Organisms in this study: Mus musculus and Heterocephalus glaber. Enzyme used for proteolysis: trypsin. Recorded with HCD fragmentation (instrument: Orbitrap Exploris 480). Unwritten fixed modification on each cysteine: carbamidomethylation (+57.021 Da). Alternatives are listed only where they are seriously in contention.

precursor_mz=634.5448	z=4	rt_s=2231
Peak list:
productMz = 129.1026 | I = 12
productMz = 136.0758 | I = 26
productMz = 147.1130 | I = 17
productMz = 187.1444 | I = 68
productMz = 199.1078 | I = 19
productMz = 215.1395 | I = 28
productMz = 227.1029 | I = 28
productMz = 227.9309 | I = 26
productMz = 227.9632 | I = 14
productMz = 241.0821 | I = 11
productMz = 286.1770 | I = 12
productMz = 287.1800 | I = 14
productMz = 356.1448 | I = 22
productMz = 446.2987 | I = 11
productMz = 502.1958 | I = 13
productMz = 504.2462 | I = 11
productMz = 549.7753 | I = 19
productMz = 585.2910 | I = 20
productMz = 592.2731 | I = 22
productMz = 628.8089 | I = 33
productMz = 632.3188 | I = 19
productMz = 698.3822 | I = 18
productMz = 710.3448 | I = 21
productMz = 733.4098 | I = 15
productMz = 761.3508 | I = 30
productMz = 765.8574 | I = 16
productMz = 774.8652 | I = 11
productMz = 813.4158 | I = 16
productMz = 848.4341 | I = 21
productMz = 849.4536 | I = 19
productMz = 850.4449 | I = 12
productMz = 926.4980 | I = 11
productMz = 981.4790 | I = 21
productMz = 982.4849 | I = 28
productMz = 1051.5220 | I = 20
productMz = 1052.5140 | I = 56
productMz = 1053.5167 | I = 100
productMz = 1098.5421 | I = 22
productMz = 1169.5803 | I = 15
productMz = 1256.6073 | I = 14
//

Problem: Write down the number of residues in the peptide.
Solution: 22 amino acid residues.

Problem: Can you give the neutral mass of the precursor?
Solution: M = (m/z − 1.00728) × 4 = 2534.150 Da.

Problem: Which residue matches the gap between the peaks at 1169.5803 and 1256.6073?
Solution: The spacing of 87.0270 matches serine (S), whose residue mass is 87.0320.

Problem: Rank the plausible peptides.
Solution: M[+15.9949]KDLQEPEEYSAGDLDHDLSVK, probability 99%

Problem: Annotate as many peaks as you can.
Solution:
* 147.1130 = y1 +K
* 446.2987 = y4 +LSV
* 698.3822 = y6 +HD
* 813.4158 = y7 +D
* 926.4980 = y8 +L
* 1098.5421 = y10 +GD
* 549.7753 = y10 2+
* 1169.5803 = y11 +A
* 585.2910 = y11 2+
* 1256.6073 = y12 +S
* 628.8089 = y12 2+
* 710.3448 = y13 2+ +Y
* 774.8652 = y14 2+ +E
* 592.2731 = y16 3+ +PE
* 504.2462 = b4
* 632.3188 = b5 +Q
* 761.3508 = b6 +E
* 129.1026 = y1-H2O
* 215.1395 = y4-NH3 2+
* 765.8574 = y14-H2O 2+
* 199.1078 = int(EP-CO)
* 227.1029 = int(EP)
* 356.1448 = int(EPE)
* 136.0758 = Y immonium

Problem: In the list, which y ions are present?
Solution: y1, y4, y6, y7, y8, y10, y11, y12, y13, y14 and y16.

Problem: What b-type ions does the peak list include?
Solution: b4, b5 and b6.